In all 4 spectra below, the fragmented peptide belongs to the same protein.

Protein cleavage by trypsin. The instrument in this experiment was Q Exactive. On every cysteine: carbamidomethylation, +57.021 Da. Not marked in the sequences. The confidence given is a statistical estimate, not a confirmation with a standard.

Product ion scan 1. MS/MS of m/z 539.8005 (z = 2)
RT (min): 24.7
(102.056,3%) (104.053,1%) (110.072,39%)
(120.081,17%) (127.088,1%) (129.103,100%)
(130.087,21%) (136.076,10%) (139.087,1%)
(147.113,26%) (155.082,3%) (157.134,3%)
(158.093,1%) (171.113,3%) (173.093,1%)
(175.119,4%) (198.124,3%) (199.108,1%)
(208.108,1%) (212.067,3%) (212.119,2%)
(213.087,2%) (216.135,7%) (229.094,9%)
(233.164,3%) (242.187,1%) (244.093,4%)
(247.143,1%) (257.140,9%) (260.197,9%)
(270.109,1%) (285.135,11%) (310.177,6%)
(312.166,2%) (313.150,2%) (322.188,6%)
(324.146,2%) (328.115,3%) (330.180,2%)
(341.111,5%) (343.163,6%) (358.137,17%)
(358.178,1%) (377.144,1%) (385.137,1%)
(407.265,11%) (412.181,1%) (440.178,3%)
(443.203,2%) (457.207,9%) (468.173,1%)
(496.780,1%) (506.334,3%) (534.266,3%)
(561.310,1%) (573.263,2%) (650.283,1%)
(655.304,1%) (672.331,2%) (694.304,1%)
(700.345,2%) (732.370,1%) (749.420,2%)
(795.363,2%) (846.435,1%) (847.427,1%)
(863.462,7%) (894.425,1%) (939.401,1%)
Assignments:
immonium E	102.056
immonium F	120.081
y_1-H2O	129.103
y_1-NH3	130.087
y_1	147.113
b_2-H2O	198.124
b_2-NH3	199.108
b_2	216.135
y_2-H2O	242.187
y_2	260.197
b_3-H2O	312.166
b_3-NH3	313.150
b_3	330.180
internal-NEV	343.163
internal-NNE	358.137
y_3	407.265
internal-NNEV	457.207
y_4	506.334
b_5	573.263
b_6-NH3	655.304
b_6	672.331
y_6	749.420
y_7-NH3	846.435
y_7	863.462
Proposed peptide: SKNNEVFLK (0.99)

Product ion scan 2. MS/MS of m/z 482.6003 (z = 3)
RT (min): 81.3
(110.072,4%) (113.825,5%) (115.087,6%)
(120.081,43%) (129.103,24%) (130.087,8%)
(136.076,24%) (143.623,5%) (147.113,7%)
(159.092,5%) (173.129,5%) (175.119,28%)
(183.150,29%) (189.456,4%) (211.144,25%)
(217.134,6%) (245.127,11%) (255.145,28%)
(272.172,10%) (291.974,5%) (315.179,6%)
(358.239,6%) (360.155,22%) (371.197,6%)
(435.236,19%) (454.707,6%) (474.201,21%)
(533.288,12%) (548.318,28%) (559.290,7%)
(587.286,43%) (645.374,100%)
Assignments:
immonium F	120.081
immonium Y	136.076
y_1	175.119
a_2	183.150
b_2	211.144
internal-PF-CO	217.134
internal-PF	245.127
y_2-NH3	255.145
y_2	272.172
internal-PFD	360.155
y_3	435.236
internal-PFDN	474.201
y_4	548.318
a_5	559.290
b_5	587.286
y_5	645.374
Proposed peptide: IPFDNLTPLYPR (0.99)

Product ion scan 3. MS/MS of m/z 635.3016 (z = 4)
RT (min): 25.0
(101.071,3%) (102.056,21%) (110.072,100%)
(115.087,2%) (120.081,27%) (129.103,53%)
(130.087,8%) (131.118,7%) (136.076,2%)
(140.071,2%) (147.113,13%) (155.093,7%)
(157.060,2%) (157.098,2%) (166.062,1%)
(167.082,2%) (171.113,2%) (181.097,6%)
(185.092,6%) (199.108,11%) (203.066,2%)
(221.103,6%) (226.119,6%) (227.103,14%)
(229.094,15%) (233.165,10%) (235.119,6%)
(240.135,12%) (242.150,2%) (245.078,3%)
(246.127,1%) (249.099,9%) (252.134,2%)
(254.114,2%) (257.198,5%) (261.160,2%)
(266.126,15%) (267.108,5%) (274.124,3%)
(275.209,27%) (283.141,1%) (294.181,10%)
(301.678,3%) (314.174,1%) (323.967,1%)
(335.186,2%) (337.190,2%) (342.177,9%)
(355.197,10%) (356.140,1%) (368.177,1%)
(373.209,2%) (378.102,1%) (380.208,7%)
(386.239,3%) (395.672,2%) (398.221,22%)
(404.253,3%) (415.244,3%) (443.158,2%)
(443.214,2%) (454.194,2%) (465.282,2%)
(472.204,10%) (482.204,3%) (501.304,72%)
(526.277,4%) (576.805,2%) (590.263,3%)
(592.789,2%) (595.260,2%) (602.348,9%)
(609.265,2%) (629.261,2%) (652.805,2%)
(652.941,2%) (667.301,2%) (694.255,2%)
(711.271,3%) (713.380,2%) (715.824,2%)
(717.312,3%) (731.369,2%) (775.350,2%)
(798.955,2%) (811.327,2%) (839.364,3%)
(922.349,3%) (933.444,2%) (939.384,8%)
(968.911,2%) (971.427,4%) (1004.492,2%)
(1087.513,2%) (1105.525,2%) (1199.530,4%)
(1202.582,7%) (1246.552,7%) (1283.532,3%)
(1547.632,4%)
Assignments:
immonium Q	101.071
immonium E	102.056
immonium H	110.072
immonium F	120.081
y_1-H2O	129.103
y_1-NH3	130.087
y_1	147.113
internal-PT-CO	171.113
internal-PT-H2O	181.097
internal-PT	199.108
internal-SD	203.066
internal-PE	227.103
a_2	233.165
internal-HP	235.119
y_4-H2O(2+)	242.150
internal-DE	245.078
internal-EH-H2O	249.099
y_2-H2O	257.198
b_2	261.160
internal-HQ	266.126
internal-EH	267.108
y_2	275.209
y_5(2+)	301.678
internal-PEK-H2O	337.190
internal-PEK	355.197
b_3-H2O	380.208
y_3-H2O	386.239
b_3	398.221
y_3	404.253
internal-PTASD	472.204
y_4	501.304
b_4	526.277
y_11-H2O(2+)	592.789
y_5	602.348
y_6-H2O	713.380
b_12(2+)	717.312
b_7-NH3	839.364
y_8	933.444
b_17(2+)	968.911
b_8	971.427
y_9	1004.492
y_10-H2O	1087.513
y_10	1105.525
b_10	1199.530
y_11	1202.582
Proposed peptide: FIHQTDNDVEHPTASDETPEKK (0.99)

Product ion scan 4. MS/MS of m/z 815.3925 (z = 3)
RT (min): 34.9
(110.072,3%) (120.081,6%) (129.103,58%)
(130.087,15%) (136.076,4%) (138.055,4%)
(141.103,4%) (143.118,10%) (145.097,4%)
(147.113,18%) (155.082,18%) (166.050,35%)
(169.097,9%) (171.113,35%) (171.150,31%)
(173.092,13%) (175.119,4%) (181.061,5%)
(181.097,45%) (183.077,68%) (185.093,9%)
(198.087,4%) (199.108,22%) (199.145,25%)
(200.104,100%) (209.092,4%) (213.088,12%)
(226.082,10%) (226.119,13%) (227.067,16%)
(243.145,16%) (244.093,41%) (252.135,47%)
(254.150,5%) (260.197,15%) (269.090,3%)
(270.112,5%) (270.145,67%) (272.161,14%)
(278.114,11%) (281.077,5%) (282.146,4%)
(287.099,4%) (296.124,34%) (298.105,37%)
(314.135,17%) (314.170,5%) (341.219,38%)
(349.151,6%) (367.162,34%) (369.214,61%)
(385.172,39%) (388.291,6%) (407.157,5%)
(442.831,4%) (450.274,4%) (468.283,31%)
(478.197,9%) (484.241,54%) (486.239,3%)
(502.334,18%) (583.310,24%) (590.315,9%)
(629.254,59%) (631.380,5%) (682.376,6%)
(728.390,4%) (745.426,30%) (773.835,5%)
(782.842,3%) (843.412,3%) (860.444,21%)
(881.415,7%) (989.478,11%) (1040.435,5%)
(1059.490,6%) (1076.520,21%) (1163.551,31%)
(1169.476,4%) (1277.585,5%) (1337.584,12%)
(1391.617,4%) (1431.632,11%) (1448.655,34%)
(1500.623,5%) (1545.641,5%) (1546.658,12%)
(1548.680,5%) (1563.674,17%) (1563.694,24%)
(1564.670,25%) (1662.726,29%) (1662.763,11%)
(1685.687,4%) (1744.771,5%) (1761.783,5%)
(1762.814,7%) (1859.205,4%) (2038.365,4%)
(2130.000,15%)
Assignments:
y_1-H2O	129.103
y_1-NH3	130.087
y_1	147.113
b_2-NH3	183.077
b_2	200.104
internal-PTA-H2O	252.135
internal-TAV-H2O	254.150
y_2	260.197
internal-PTA	270.145
internal-TAV	272.161
internal-DGN	287.099
internal-DPT-H2O	296.124
b_3-NH3	298.105
internal-DPT	314.135
internal-VVD	314.170
internal-PTAV	369.214
internal-DPTA	385.172
y_3	388.291
internal-PTAVV	468.283
y_8-H2O(2+)	486.239
y_4	502.334
y_5	631.380
y_6-NH3	728.390
y_6	745.426
y_14-NH3(2+)	773.835
y_7-NH3	843.412
y_7	860.444
y_16(2+)	881.415
y_8	989.478
y_9-NH3	1059.490
y_9	1076.520
y_10	1163.551
y_11	1277.585
y_12	1391.617
y_13-NH3	1431.632
y_13	1448.655
y_14-NH3	1546.658
y_14	1563.694
y_15	1662.763
y_16-NH3	1744.771
y_20	2130.000
Proposed peptide: AQDPTAVVVDGNNSSEDNENKLK (0.99)

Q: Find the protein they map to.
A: Transcription termination factor Rho (rho, A0AA87NL78, Treponema medium).

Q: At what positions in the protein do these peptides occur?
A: FIHQTDNDVEHPTASDETPEKK (44-65), AQDPTAVVVDGNNSSEDNENKLK (102-124), IPFDNLTPLYPR (257-268), SKNNEVFLK (529-537).

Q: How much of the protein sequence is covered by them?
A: 12% of the sequence (66 out of 545 residues).